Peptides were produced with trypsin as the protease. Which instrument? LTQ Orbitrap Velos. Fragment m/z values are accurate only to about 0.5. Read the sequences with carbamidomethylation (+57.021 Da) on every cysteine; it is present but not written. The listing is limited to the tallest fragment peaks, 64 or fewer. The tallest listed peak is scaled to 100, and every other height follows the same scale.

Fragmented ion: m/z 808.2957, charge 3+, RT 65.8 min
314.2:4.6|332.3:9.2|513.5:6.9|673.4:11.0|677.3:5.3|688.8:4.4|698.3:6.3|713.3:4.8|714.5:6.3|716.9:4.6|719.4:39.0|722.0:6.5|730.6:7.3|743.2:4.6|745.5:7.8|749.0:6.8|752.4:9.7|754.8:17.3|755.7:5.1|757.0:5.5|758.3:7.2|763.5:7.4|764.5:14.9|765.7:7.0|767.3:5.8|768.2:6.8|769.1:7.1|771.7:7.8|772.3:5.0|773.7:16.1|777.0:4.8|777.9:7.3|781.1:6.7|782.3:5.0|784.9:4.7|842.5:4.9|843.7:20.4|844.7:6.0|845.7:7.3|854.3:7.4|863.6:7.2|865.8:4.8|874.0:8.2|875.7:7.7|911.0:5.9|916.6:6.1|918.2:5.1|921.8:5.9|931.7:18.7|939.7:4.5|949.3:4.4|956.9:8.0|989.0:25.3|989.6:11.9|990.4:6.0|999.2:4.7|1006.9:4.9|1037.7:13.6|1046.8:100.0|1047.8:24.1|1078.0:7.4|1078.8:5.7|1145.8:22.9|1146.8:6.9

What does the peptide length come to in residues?
19 residues long.

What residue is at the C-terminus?
D (aspartate).

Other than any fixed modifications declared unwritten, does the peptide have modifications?
No.

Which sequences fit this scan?
YSCCETDLCNEKWDDDPTD
Match probability: 99%

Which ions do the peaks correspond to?
1046.8 is b16^2+; 989.0 is b15^2+; 1145.8 is b18^2+; 931.7 is b14^2+; 1037.7 is b16-H2O^2+ or b16-NH3^2+; 332.3 is y3; 874.0 is b13^2+; 677.3 is y6; 1006.9 is y16^2+; 314.2 is y3-H2O

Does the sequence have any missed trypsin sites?
It contains 1, located after K12.

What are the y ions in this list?
y3, y6 and y16.

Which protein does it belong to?
HEP21 secreted LY6/PLAUR domain containing, MHCB region (HEP21, E6N1V2), residues 89 to 107.

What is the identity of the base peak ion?
Identity of m/z 1046.8: b16^2+ - the first 16 residues (YSCCETDLCNEKWDDD), charge 2+.